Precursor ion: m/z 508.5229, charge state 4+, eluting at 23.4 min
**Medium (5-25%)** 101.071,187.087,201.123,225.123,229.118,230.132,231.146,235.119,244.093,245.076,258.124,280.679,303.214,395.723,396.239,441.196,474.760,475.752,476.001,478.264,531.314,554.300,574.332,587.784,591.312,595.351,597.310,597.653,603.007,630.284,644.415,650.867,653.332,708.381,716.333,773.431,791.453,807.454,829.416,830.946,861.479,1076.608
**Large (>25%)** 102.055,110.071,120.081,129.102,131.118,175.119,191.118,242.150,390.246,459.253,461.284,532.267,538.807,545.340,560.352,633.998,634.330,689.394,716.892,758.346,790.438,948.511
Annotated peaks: 175.119 is y1 +R, 303.214 is y2 +K, 390.246 is y3 +S, 461.284 is y4 +A, 231.146 is y4^2+, 560.352 is y5 +V, 280.679 is y5^2+, 689.394 is y6 +E, 790.438 is y7 +T, 395.723 is y7^2+, 861.479 is y8 +A, 948.511 is y9 +S, 474.760 is y9^2+, 1076.608 is y10 +K, 538.807 is y10^2+, 595.351 is y11^2+ +I, 716.892 is y13^2+ +DQ, 478.264 is y13^3+, 773.431 is y14^2+ +I, 830.946 is y15^2+ +D, 554.300 is y15^3+, 597.310 is y16^3+ +E, 242.150 is b2 +LQ, 650.867 is y12-NH3^2+, 708.381 is y13-NH3^2+, 225.123 is b2-NH3, 201.123 is int(DI-CO), 229.118 is int(DI), 244.093 is int(DQ), 245.076 is int(ED), 101.071 is imm. Q, 102.055 is imm. E
Call: LQEDIDQIKSATEVASKR (very strong)
Modifications: none; Elemental formula: C85H147N25O32; Monoisotopic mass: 2030.0644 Da; Precursor mass error: -0.9 ppm; Share of listed intensity explained: 52%; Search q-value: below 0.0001; Protein: Uncharacterized protein (Amuc_1230, B2URH0); Location: 144-161; Species: Akkermansia muciniphila; Measured neutral mass: 2030.062 Da; Order not fixed by the main ion series: L1-Q2, D6-Q7

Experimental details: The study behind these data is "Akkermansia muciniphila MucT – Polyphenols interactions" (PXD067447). The origin of the sample is Akkermansia muciniphila ATCC BAA-835. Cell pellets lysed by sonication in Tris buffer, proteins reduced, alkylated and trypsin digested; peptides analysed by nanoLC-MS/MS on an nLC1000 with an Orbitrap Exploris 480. The sample: strain: MucT (ATCC BAA-835); material: cells; medium: basal medium; treatment: vehicle control; time: 12 h. Peptides were produced with trypsin as the protease. Mass spectrometer Orbitrap Exploris 480, fragmentation HCD.